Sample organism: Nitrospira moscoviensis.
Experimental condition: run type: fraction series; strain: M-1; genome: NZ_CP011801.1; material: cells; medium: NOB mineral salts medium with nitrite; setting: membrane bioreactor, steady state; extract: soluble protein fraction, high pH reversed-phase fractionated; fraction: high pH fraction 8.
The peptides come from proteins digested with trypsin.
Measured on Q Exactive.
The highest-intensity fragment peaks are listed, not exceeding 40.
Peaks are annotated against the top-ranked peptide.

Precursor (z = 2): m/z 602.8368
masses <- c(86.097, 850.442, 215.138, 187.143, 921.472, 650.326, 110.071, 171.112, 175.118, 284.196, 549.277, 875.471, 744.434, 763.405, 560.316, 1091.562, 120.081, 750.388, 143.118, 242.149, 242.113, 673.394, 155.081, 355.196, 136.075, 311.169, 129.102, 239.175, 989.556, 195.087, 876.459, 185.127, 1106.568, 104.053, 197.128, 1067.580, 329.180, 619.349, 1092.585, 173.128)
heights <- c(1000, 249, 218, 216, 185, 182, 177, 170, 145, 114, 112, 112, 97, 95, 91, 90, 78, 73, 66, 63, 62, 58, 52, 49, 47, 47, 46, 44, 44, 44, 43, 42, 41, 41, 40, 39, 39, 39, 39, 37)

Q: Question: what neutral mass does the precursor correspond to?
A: 1203.659 Da, the result of (m/z minus 1.00728) times 2.

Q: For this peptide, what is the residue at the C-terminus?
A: Arginine, i.e. R.

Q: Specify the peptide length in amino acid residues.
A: A total of 12 residues.

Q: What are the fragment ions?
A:
y1 +R	175.118
y5	549.277
y6 +T	650.326
y7 +L	763.405
y8 +S	850.442
y9 +A	921.472
b2 +IG	171.112
b3 +L	284.196
a2	143.118
int LA	185.127
int GLA	242.149
int GLAS	329.180
immonium L/I	86.097
immonium M	104.053

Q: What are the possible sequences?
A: {"IGLASLTGSVMR": "99%"}
Probable second peptide in the scan: TLIMALGTGIGR (2+, m/z 601.85): b2 215.138, y6 560.316, y7 673.394, y8 744.434, y9 875.471